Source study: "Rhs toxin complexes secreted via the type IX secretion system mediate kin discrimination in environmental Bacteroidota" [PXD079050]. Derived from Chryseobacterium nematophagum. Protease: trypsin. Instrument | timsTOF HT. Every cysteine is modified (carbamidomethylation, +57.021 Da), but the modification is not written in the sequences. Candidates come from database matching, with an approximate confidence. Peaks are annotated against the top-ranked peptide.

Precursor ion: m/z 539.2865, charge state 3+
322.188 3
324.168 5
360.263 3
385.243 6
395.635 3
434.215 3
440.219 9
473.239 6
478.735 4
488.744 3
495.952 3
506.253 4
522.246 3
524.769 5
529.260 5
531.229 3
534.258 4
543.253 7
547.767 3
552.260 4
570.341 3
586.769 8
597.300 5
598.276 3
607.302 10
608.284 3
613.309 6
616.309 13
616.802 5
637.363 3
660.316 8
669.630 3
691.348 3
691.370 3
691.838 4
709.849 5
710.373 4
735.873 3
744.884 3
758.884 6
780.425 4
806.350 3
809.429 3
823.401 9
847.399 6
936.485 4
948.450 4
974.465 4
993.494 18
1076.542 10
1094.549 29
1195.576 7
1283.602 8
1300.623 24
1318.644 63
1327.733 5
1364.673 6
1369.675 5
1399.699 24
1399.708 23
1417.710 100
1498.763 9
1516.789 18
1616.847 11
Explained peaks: int(VSH) 324.168 | b4 385.243 | y11+++ 440.219 | y12+++ 473.239 | y8-NH3++ 488.744 | y9++ 547.767 | y10-H2O++ 607.302 | y10++ 616.309 | y13++ 758.884 | y6 823.401 | y7 936.485 | y8 993.494 | y9-H2O 1076.542 | y9 1094.549 | y11-H2O 1300.623 | y11 1318.644 | y12-H2O 1399.699 | y12 1417.710 | y13-H2O 1498.763 | y13 1516.789
Sequence: VVVSHTGIFRDEEK
Certainty: confident, 99%
Chemical formula: C71H114N20O23 | Protein: Small ribosomal subunit protein bS1 (D1631_12990, A0A3M7L991) | Residues the ladder does not order: F9-K14